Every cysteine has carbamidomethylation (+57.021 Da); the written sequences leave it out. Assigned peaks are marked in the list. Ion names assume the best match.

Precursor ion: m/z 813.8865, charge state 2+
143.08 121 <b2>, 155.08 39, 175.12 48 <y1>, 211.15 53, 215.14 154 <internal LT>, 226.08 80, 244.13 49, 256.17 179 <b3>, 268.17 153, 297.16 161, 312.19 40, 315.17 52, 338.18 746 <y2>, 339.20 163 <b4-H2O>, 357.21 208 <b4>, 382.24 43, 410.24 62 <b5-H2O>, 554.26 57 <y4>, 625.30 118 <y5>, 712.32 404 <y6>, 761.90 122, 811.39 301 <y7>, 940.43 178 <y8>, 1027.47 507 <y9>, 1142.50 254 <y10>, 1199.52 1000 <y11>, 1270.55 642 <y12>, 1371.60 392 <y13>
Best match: AALTAGDSEVSATDYR
ID confidence: confident
Precursor error: +3.2 ppm
Matched intensity: 87%
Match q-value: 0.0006
Protein match: Parvulin-like PPIase (BruAb1_1145, Q57D00)
Protein positions: 42-57
Protein's organism: Brucella abortus
Precursor neutral mass: 1625.758 Da
Order taken from the database: T13-D14

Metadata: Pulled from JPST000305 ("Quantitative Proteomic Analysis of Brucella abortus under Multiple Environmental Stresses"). This sample is of Brucella abortus origin. The sample: strain: 104-M; material: cells. The digestion used trypsin. For these measurements the instrument was Q Exactive.